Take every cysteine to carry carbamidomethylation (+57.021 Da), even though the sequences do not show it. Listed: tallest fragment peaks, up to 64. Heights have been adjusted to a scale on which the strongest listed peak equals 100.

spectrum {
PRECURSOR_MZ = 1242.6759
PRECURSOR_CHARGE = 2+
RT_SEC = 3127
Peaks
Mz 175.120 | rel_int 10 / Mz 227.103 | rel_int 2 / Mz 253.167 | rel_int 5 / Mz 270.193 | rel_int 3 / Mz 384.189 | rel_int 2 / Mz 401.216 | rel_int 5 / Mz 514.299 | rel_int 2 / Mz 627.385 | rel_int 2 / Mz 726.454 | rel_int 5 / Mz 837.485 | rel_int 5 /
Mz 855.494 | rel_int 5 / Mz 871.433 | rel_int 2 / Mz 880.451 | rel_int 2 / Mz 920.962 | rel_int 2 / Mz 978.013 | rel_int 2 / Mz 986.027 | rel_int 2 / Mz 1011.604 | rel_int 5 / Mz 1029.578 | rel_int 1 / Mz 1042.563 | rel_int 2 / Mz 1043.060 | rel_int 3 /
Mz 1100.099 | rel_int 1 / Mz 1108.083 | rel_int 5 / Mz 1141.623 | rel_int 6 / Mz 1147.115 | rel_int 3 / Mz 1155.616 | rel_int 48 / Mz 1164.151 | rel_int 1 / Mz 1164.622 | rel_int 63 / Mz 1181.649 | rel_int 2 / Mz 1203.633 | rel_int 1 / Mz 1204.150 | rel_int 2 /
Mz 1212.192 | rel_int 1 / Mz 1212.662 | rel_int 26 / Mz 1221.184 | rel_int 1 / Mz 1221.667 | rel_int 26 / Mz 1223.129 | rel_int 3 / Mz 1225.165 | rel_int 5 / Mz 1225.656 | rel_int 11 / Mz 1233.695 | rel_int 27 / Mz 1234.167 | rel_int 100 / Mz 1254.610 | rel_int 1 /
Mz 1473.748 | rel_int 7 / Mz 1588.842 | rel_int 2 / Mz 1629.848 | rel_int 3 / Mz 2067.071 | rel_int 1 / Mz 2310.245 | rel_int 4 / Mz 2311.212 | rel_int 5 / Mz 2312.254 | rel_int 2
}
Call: LRHFVGWVWYEREVILPER [99%]
Modifications: none
Elemental formula: C119H174N32O27
Mass error: +5.9 ppm
Explained intensity: 70%
Bond coverage: 10 of 18
Source protein: Beta-glucuronidase (GUSB, P08236)
Residues: 92-110
Precursor neutral mass: 2483.337 Da
Order not shown by the fragments: L1-R2, H3-W7, V8-W9, Y10-E11, P17-E18
Peak identities: 175.120 is y1 | 401.216 is y3 | 514.299 is y4 | 627.385 is y5 | 726.454 is y6 | 855.494 is y7 | 1011.604 is y8 | 1588.842 is y12 | 1108.083 is y17²⁺ | 270.193 is b2 | 1181.649 is b9 | 1473.748 is b11 | 1629.848 is b12 | 986.027 is b15²⁺ | 1042.563 is b16²⁺ | 2310.245 is b18 | 1155.616 is b18²⁺ | 384.189 is y3-NH3 | 837.485 is y7-H2O | 253.167 is b2-NH3 | 1164.622 is b9-NH3 | 871.433 is b13-NH3²⁺ | 920.962 is b14-NH3²⁺ | 1147.115 is b18-NH3²⁺ | 1234.167 is precursor-NH3²⁺ | 227.103 is PE internal | 1043.060 is b16²⁺ isotope

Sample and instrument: Biological source: Homo sapiens. Protein digestion was performed with trypsin. The peptide ions were fragmented by HCD.